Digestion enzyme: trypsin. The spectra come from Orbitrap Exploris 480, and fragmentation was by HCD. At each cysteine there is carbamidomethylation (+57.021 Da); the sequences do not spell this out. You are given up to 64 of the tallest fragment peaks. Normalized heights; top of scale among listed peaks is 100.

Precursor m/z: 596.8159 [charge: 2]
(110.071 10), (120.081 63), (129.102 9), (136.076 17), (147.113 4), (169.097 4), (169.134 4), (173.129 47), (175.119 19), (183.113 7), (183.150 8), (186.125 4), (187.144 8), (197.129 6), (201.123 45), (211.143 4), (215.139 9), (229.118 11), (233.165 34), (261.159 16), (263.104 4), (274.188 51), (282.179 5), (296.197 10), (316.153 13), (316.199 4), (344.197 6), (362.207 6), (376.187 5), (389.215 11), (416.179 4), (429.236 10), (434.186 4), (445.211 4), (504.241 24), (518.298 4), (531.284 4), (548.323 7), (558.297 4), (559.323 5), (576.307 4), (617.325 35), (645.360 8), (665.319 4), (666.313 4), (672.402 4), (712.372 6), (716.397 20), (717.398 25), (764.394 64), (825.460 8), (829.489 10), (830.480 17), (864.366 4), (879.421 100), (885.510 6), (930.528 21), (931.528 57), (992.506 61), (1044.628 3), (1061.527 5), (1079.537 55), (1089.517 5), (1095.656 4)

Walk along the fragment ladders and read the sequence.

Charge 2+ and m/z 596.8159 put the neutral mass of the precursor at 1191.617 Da.

Beginning at water plus a proton (19.018), read the y ions from the C-terminus:
y1 175.119: +156.101 = R
y2 274.188: +99.069 = V
y3 389.215: +115.027 = D
y4 504.241: +115.026 = D
y5 617.325: +113.084 = L/I
y6 764.394: +147.069 = F
y7 879.421: +115.027 = D
y8 992.506: +113.085 = L/I
y9 1079.537: +87.031 = S
Step from the last y ion to MH+: 113.09 = L/I

b ladder, starting at 1.007 for a proton, read from the N-terminus:
b2 201.123: +200.116 = a gap that may be L/I + S, or T + V (this step gives no order)
b4 429.236: +228.113 = a gap that may be D + L/I, or E + V, or M + P (this step gives no order)
b5 576.307: +147.071 = F

Peptide match LSLDFLDDVR; calc. mass 1191.614 Da. The masses do not tell L from I, so that choice is not read from the ladders.

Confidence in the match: 99%
Assigned peaks: 879.421 (y7); 764.394 (y6); 120.081 (immonium F); 992.506 (y8); 1079.537 (y9); 274.188 (y2); 173.129 (a2); 201.123 (b2); 617.325 (y5); 233.165 (internal FL-CO); 504.241 (y4); 175.119 (y1); 261.159 (internal FL); 316.153 (internal SLD); 389.215 (y3); 229.118 (internal LD); 296.197 (b3-H2O); 429.236 (b4); 183.113 (b2-H2O); 376.187 (internal LDF); 1061.527 (y9-H2O); 558.297 (b5-H2O); 576.307 (b5); 263.104 (internal DF)